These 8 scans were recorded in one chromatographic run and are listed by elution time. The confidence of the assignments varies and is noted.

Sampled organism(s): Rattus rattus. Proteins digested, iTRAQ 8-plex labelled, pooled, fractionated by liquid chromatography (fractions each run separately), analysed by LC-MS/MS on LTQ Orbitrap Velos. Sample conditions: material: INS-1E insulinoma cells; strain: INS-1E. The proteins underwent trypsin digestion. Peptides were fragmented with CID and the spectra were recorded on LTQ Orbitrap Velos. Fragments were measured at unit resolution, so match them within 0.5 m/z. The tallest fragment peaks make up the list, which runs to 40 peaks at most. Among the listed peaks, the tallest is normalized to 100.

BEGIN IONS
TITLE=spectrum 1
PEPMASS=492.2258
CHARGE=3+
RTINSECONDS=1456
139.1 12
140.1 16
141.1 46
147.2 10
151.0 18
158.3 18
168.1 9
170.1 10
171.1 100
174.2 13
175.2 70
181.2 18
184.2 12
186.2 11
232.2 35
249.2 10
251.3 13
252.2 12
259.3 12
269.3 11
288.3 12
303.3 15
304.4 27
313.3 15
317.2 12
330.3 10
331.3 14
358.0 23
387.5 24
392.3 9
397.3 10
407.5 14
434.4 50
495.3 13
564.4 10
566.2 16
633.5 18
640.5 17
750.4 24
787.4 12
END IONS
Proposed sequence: unknown

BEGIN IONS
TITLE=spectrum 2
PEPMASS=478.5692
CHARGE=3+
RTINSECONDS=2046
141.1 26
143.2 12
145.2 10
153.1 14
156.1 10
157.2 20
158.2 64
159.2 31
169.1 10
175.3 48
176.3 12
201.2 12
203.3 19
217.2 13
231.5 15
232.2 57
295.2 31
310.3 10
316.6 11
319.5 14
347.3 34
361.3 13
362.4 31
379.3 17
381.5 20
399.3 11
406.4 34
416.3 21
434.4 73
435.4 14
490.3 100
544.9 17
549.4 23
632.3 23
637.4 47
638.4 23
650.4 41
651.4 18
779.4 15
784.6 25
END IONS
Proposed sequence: no confident match

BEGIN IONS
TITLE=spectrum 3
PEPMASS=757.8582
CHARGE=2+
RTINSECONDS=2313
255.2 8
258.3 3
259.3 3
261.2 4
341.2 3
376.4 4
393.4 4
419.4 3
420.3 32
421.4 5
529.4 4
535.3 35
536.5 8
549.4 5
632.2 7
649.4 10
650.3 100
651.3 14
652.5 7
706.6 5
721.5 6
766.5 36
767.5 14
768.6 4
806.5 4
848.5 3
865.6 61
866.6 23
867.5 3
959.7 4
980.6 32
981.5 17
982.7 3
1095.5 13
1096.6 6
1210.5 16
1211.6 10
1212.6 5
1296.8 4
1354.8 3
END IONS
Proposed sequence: not identified

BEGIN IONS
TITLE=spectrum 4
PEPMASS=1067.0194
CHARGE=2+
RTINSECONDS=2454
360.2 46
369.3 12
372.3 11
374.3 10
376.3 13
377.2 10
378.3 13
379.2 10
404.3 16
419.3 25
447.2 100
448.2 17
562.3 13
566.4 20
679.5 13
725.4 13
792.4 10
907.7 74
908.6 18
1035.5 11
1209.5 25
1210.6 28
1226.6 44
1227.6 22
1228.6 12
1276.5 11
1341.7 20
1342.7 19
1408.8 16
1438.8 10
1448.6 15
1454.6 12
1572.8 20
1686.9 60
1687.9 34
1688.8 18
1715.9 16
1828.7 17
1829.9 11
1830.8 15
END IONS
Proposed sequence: no reliable match

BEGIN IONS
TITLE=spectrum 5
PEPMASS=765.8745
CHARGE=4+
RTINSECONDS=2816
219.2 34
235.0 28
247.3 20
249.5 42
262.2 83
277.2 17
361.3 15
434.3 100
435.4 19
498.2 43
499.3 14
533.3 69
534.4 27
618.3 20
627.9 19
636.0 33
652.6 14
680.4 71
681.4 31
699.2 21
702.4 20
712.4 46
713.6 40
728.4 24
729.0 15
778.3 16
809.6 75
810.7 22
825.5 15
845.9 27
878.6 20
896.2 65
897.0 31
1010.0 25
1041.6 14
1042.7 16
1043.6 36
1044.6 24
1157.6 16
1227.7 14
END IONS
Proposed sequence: (itraq8)-EVFESM(ox)NLTAYDLSVDTLDVHADR, probability 99%
Order not fixed by the main ion series: S5-M6, T9-Y11, D12-L13, S14-V15, D16-T17, D19-V20, A22-R24
What each peak is: 361.3 is y3; 434.3 is b1; 435.4 is b1 M+1; 498.2 is y4; 499.3 is y4 M+1; 533.3 is b2; 534.4 is b2 M+1; 680.4 is b3; 681.4 is b3 M+1; 712.4 is y6; 728.4 is y13^2+; 809.6 is b4; 810.7 is b4 M+1; 825.5 is y7; 878.6 is b5-18; 896.2 is y16^2+; 1010.0 is y18^2+; 1041.6 is y9; 1043.6 is b6; 1044.6 is b6 M+1; 1157.6 is b7; 1227.7 is y11

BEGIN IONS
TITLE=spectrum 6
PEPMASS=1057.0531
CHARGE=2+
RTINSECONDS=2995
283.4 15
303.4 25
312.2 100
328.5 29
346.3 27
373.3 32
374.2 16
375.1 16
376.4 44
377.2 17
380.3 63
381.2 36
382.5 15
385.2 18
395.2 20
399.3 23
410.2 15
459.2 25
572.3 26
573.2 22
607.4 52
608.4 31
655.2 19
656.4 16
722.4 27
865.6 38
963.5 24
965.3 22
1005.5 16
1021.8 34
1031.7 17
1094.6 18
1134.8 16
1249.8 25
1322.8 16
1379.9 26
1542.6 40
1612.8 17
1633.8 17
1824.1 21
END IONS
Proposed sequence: (ac)-ASEELYEVESIVDK(itraq8)R, probability 85%; something else, probability 15%
Order not fixed by the main ion series: A1-E4, Y6-E7, S10-V12, K14-R15
What each peak is: 312.2 is b3-18; 459.2 is b4; 572.3 is b5; 607.4 is y2; 722.4 is y3; 963.5 is b8; 1021.8 is y6; 1249.8 is y8

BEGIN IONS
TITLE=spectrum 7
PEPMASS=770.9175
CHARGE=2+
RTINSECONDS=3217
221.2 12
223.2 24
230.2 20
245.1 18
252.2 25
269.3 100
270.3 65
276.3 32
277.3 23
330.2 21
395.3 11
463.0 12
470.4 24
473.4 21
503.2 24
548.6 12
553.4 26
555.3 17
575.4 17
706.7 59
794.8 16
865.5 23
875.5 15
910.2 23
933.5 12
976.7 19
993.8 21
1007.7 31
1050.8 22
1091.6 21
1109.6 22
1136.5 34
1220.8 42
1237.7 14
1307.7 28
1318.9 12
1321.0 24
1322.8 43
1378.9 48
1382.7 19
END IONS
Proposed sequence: unidentified

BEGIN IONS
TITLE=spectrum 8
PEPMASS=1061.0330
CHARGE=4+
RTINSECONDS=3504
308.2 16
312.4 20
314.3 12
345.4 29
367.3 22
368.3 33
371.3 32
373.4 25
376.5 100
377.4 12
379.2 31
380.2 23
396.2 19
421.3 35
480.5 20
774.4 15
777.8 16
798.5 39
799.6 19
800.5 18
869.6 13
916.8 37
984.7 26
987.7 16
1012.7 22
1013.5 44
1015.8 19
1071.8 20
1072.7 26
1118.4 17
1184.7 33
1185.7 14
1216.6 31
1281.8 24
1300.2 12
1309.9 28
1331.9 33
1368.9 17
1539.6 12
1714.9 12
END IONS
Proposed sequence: (itraq8)-AM(ox)C(cam)TDLLLAC(cam)FIC(cam)PAVVNPEQYGIISDAPINEVAR, probability 90%
Order not fixed by the main ion series: M2-L6, L7-A9, C10-I24, P29-E32, V33-R35
What each peak is: 345.4 is y3; 376.5 is b1; 377.4 is b1 M+1; 798.5 is y7; 799.6 is y7 M+1; 869.6 is y8; 984.7 is y9; 1012.7 is b6; 1071.8 is y10; 1184.7 is y11; 1185.7 is y11 M+1; 1281.8 is a9; 1309.9 is b9